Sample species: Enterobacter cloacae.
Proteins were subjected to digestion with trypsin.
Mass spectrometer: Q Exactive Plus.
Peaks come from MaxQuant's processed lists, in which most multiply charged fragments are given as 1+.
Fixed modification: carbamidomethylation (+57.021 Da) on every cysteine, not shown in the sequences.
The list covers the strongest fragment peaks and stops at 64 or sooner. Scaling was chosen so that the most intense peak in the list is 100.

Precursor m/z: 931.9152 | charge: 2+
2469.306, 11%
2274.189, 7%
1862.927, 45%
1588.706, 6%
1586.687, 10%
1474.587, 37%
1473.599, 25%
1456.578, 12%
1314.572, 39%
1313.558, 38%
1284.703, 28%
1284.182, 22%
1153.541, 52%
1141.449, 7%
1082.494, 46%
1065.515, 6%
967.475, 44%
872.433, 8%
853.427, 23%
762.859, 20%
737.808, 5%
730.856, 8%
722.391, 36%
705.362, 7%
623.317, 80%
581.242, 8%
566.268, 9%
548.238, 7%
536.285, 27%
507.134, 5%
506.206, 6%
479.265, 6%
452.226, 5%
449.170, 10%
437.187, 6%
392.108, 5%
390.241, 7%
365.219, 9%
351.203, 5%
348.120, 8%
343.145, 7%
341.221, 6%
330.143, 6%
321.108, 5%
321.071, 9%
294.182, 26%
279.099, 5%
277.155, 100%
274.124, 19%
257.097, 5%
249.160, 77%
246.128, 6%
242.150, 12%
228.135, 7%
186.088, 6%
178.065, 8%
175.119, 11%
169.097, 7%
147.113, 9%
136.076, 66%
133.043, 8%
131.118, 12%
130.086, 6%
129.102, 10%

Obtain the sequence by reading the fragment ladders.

The precursor ion at m/z 931.9152 carries charge 2+, so its neutral mass is 1861.816 Da.

y fragments, read from the C-terminus, starting with one water and one proton (19.018):
y1 147.113: +128.095 = K
y2 294.182: +147.069 = F
y3 365.219: +71.037 = A
y4 479.265: +114.046 = N
y5 536.285: +57.020 = G
y6 623.317: +87.032 = S
y7 722.391: +99.074 = V
y8 853.427: +131.036 = M
y9 967.475: +114.048 = N
y10 1082.494: +115.019 = D
y11 1153.541: +71.047 = A
y12 1313.558: +160.017 = C(+57.02)
y13 1473.599: +160.041 = C(+57.02)
y14 1586.687: +113.088 = L/I
From: last y ion; to: whole peptide (MH+); difference: 276.14 = a gap that may be L/I + Y (this step gives no order)

For the b series, read from the N-terminus and start from a proton (1.007):
b2 277.155: +276.148 = a gap that may be L/I + Y (this step gives no order)
b3 390.241: +113.086 = L/I
b? 1141.449: +751.208 = residues not identified by this step

The steps fix <gap 276.148>LCCADNMVSGNAFK, where a mass stands for residues that they leave open. Read L as L or I.

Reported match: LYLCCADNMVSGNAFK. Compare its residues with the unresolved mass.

Gap 276.148 -> LY (276.147)
Peptide mass: 1861.816 Da (calculated).

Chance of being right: 0.99
Peaks accounted for: 277.155 (b2+), 623.317 (y6+), 249.160 (a2+), 136.076 (imm. Y), 1153.541 (y11+), 1082.494 (y10+), 967.475 (y9+), 1314.572 (y12+ iso1), 1313.558 (y12+), 1474.587 (y13+ iso1), 722.391 (y7+), 536.285 (y5+), 294.182 (y2+), 1473.599 (y13+), 853.427 (y8+), 274.124 (int LC), 1456.578 (y13-NH3+), 1586.687 (y14+), 129.102 (y1-H2O+), 321.071 (int CC), 365.219 (y3+), 147.113 (y1+), 133.043 (imm. C(cam)), 390.241 (b3+), 1141.449 (b9+), 705.362 (y7-NH3+), 130.086 (y1-NH3+), 479.265 (y4+), 186.088 (int NA), 246.128 (int LC-CO), 437.187 (int YLC), 330.143 (int SGNA), 507.134 (int CCAD), 392.108 (int CCA)